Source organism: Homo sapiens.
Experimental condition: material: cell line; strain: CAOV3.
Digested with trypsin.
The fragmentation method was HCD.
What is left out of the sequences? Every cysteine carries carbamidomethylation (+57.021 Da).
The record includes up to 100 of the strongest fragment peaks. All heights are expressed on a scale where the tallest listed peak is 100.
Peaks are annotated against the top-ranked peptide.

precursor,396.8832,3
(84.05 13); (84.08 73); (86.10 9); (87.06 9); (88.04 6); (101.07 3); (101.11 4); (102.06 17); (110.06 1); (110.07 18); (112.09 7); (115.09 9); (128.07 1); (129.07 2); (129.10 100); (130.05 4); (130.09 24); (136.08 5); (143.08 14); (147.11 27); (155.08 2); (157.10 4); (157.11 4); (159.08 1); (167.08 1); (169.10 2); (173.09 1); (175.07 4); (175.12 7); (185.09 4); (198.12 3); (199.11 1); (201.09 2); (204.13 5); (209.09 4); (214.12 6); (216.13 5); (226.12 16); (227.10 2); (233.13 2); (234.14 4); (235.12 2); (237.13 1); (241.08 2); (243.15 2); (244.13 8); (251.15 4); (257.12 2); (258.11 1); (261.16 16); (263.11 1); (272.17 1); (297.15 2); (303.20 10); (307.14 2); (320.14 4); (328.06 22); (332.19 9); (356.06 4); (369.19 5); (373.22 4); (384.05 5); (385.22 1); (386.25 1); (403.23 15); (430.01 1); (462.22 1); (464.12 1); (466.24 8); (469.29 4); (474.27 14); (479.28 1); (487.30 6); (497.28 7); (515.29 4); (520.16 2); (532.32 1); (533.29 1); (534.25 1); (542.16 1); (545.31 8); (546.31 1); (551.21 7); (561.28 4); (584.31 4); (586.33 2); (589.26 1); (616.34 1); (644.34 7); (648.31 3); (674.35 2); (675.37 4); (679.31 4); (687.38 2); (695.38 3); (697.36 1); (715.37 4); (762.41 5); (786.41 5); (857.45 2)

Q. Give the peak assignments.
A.
147.11  y1
261.16  y2
332.19  y3
403.23  y4
474.27  y5
545.31  y6
674.35  y7
386.25  b3
515.29  b4
644.34  b5
715.37  b6
786.41  b7
857.45  b8
129.10  y1-H2O
130.09  y1-NH3
243.15  y2-H2O
244.13  y2-NH3
497.28  b4-H2O
697.36  b6-H2O
487.30  a4
616.34  a5
687.38  a6
214.12  internal-AAA
84.05  imm E-H2O
84.08  imm K-NH3
87.06  imm N
101.11  imm K
102.06  imm E
112.09  imm R-NH3

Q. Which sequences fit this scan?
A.
- RKTEEAAAANK [very strong]

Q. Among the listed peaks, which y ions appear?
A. y1, y2, y3, y4, y5, y6 and y7.

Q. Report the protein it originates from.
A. Chromosome-associated kinesin KIF4A (KIF4A, O95239), residues 702 to 712; the same sequence is also encoded elsewhere (other genes: 1).